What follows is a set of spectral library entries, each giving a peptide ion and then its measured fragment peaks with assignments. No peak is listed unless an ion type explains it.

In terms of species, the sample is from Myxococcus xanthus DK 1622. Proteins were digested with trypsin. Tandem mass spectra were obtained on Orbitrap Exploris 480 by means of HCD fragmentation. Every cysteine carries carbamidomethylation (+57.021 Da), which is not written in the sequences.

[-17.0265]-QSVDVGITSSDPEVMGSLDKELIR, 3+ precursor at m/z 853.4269
m/z:272.125 intensity:61 ion:internal-DVG
m/z:272.163 intensity:55 ion:internal-GIT
m/z:280.130 intensity:107 ion:b3-H2O
m/z:298.140 intensity:96 ion:b3
m/z:326.173 intensity:68 ion:internal-PEV
m/z:391.146 intensity:65 ion:internal-TSSD
m/z:413.167 intensity:999 ion:b4
m/z:484.240 intensity:284 ion:a5
m/z:512.235 intensity:284 ion:b5
m/z:551.243 intensity:62 ion:b6-H2O
m/z:569.257 intensity:518 ion:b6
m/z:658.428 intensity:82 ion:y5
m/z:743.900 intensity:638 ion:y13^2
m/z:801.415 intensity:89 ion:y14^2
m/z:844.932 intensity:148 ion:y15^2
m/z:888.447 intensity:222 ion:y16^2
m/z:938.971 intensity:806 ion:y17^2
m/z:995.519 intensity:124 ion:y18^2
m/z:996.014 intensity:166 ion:y18^2 isotope
m/z:1015.010 intensity:53 ion:y19-H2O^2
m/z:1024.026 intensity:740 ion:y19^2
m/z:1030.589 intensity:183 ion:y9
m/z:1161.633 intensity:207 ion:y10
m/z:1260.696 intensity:55 ion:y11
m/z:1486.795 intensity:214 ion:y13
Confidence: very strong

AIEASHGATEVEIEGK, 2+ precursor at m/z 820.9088
m/z:314.171 intensity:265 ion:b3
m/z:315.167 intensity:438 ion:y3-H2O
m/z:333.176 intensity:649 ion:y3
m/z:385.208 intensity:168 ion:b4
m/z:446.262 intensity:419 ion:y4
m/z:472.246 intensity:132 ion:b5
m/z:575.303 intensity:234 ion:y5
m/z:585.296 intensity:648 ion:y11^2
m/z:591.286 intensity:221 ion:b6-H2O
m/z:598.283 intensity:134 ion:b12^2
m/z:609.302 intensity:361 ion:b6
m/z:628.810 intensity:313 ion:y12^2
m/z:664.333 intensity:693 ion:y13^2
m/z:674.362 intensity:237 ion:y6
m/z:719.843 intensity:358 ion:y14-H2O^2
m/z:728.851 intensity:661 ion:y14^2
m/z:737.358 intensity:215 ion:b8
m/z:811.908 intensity:628 ion:precursor-H2O^2
m/z:838.413 intensity:187 ion:b9
m/z:904.459 intensity:265 ion:y8
m/z:967.455 intensity:298 ion:b10
m/z:975.493 intensity:217 ion:y9
m/z:1032.515 intensity:999 ion:y10
m/z:1066.526 intensity:294 ion:b11
m/z:1169.576 intensity:501 ion:y11
m/z:1195.552 intensity:885 ion:b12
m/z:1256.609 intensity:378 ion:y12
m/z:1308.655 intensity:443 ion:b13
m/z:1309.631 intensity:364 ion:y13-H2O
m/z:1327.648 intensity:237 ion:y13
m/z:1437.687 intensity:679 ion:b14
m/z:1494.706 intensity:208 ion:b15
Confidence: very strong

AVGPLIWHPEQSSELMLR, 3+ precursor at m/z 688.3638
m/z:268.165 intensity:270 ion:internal-GPL
m/z:324.147 intensity:222 ion:internal-WH
m/z:437.229 intensity:117 ion:internal-IWH
m/z:595.301 intensity:153 ion:y10^2
m/z:612.654 intensity:286 ion:y15^3
m/z:654.823 intensity:99 ion:y11-H2O^2
m/z:661.368 intensity:179 ion:y5
m/z:663.827 intensity:155 ion:y11^2
m/z:756.867 intensity:302 ion:y12^2
m/z:813.409 intensity:461 ion:y13^2
m/z:869.950 intensity:315 ion:y14^2
m/z:918.481 intensity:150 ion:y15^2
m/z:946.989 intensity:999 ion:y16^2
m/z:963.497 intensity:97 ion:y8
m/z:1189.589 intensity:792 ion:y10
m/z:1326.647 intensity:165 ion:y11
Confidence: very strong